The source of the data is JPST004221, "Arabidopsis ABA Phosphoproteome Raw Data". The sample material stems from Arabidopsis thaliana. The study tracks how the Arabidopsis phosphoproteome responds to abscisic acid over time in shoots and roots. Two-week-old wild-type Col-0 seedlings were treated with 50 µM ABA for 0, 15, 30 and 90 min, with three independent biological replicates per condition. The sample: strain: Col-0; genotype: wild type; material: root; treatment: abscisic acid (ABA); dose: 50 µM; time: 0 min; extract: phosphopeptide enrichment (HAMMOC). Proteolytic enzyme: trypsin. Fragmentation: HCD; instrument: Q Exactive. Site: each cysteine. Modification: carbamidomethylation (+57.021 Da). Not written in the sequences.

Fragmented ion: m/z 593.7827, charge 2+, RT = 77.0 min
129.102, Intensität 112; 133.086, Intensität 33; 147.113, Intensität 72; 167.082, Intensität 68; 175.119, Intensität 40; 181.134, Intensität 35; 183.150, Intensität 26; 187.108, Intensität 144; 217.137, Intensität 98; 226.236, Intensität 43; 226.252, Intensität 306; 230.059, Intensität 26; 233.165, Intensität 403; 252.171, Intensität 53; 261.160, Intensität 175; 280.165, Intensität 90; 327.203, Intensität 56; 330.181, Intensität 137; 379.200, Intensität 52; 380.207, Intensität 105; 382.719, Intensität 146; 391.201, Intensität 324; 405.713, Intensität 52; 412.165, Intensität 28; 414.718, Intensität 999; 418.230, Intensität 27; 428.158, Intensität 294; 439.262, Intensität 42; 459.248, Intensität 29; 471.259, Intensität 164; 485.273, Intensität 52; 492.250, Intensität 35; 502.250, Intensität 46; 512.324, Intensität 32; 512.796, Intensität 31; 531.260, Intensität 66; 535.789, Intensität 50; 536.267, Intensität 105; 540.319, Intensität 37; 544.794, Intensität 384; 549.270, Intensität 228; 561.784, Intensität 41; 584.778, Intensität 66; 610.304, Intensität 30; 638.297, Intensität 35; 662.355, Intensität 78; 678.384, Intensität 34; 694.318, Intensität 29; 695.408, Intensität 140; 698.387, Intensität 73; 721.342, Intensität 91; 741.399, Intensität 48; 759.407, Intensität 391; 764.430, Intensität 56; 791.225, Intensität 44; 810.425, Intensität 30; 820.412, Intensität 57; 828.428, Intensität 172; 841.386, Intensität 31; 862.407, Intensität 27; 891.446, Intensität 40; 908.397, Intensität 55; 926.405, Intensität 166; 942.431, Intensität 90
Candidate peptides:
1. FLS[Phospho]PIGTPM[Oxidation]K - 99%
Mods: phosphorylation on S3 and oxidation on M9 | Chemical formula: C51H84N11O17PS | Calculated monoisotopic mass: 1185.5505 Da | Bond coverage: 7 of 9 | Measured neutral mass: 1185.551 Da
Peak identities:
414.718,y8-H3PO4 2+
233.165,a2
759.407,y7
544.794,p-H3PO4 2+
391.201,y3
428.158,b3
549.270,y5
261.160,b2
828.428,y8-H3PO4
926.405,y8
471.259,y9-H3PO4 2+
695.408,y7-CH4SO
330.181,b3-H3PO4
129.102,y1-H2O
380.207,y7 2+
662.355,y6
698.387,b7-H3PO4
147.113,y1
531.260,y5-H2O
584.778,p-H2O 2+
327.203,y3-CH4SO
908.397,y8-H2O
485.273,y5-CH4SO
741.399,y7-H2O
561.784,p-CH4SO 2+
540.319,b5-H3PO4
492.250,y4
638.297,b5
610.304,a5
862.407,y8-CH4SO